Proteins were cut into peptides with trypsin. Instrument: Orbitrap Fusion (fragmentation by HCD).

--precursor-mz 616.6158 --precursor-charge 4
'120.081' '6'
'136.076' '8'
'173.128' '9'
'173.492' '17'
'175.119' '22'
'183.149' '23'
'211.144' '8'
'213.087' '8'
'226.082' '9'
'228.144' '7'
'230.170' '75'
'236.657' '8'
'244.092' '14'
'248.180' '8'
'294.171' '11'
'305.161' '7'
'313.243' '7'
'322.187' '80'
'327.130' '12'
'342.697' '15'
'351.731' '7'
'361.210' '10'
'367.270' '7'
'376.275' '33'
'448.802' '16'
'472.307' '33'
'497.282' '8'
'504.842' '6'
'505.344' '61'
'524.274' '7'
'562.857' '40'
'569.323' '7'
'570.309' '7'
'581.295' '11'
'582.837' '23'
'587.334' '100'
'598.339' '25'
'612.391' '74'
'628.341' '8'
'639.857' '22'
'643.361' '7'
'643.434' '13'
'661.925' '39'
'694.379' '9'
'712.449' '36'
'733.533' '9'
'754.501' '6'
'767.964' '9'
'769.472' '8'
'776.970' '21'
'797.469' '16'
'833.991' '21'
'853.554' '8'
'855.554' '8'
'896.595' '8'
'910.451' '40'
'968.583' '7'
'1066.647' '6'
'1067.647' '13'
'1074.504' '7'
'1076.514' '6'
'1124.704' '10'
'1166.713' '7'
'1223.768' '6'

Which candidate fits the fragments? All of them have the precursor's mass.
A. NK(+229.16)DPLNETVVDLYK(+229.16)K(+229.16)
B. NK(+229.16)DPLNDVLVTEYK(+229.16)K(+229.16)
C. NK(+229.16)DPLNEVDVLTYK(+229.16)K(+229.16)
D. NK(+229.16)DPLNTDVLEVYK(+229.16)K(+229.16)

Selected: A, NK(+229.16)DPLNETVVDLYK(+229.16)K(+229.16).

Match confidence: 0.99
Matched peaks:
136.08  imm. Y
183.15  int. PL-CO
211.14  int. PL
213.09  int. DP
226.08  int. NE-H2O
228.14  b2-NH3++
230.17  tag ion
236.66  b2++
244.09  int. NE
294.17  b3++
342.70  b4++
367.27  y2++
376.28  y1
448.80  y3++
472.31  b2
505.34  y4++
562.86  y5++
569.32  b3-H2O
570.31  b3-NH3
587.33  b3
612.39  y6++
661.93  y7++
712.45  y8++
733.53  y2
767.96  y9-H2O++
769.47  a5
776.97  y9++
797.47  b5
833.99  y10++
896.60  y3
1124.70  y5
1223.77  y6